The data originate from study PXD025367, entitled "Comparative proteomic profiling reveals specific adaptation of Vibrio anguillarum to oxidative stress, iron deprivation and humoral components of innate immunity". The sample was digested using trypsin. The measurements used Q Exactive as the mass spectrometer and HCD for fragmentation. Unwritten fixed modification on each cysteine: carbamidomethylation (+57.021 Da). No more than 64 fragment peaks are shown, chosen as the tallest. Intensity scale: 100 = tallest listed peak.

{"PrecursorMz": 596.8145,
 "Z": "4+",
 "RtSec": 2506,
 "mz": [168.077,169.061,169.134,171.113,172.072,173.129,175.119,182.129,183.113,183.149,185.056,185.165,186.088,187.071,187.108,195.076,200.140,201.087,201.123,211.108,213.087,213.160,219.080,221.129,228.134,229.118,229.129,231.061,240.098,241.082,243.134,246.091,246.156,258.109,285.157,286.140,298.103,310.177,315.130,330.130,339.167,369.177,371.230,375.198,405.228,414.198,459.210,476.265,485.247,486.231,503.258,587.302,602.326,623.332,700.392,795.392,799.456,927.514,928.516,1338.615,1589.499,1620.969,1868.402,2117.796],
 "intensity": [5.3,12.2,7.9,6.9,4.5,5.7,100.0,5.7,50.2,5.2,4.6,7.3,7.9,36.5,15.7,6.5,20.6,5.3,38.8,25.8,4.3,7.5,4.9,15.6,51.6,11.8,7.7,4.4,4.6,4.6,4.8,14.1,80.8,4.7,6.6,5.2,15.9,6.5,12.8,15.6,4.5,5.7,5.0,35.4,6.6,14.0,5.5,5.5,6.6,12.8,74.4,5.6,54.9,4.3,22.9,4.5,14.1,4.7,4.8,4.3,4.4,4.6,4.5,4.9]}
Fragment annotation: y1+ +R (175.119), y2+ +A (246.156), y3+ +E (375.198), y4+ +Q (503.258), y5+ +V (602.326), b3+ +KLE (371.230), b5+ +TD (587.302), b6+ +L (700.392), b7+ +V (799.456), b8+ +Q (927.514), y2-NH3+ (229.129), y4-H2O+ (485.247), y4-NH3+ (486.231), internal GE-H2O (169.061), internal LV-CO (185.165), internal QG (186.088), internal GE (187.071), internal VQ-CO (200.140), internal EA (201.087), internal DL-CO (201.123), internal LV (213.160), internal VQ (228.134), internal DL (229.118), internal DD (231.061), internal QE-H2O (240.098), internal LE (243.134), internal QE (258.109), internal VQG (285.157), internal GEV (286.140), internal QGE (315.130), internal VDD (330.130), internal VQGE (414.198), internal LETD (459.210), b8+ isotope (928.516)
Best match: KLETDLVQVQGEVDDIVQEAR (99%)
Precursor mass error: +2.4 ppm | Explained intensity: 73% | Bonds covered: 10 of 20 | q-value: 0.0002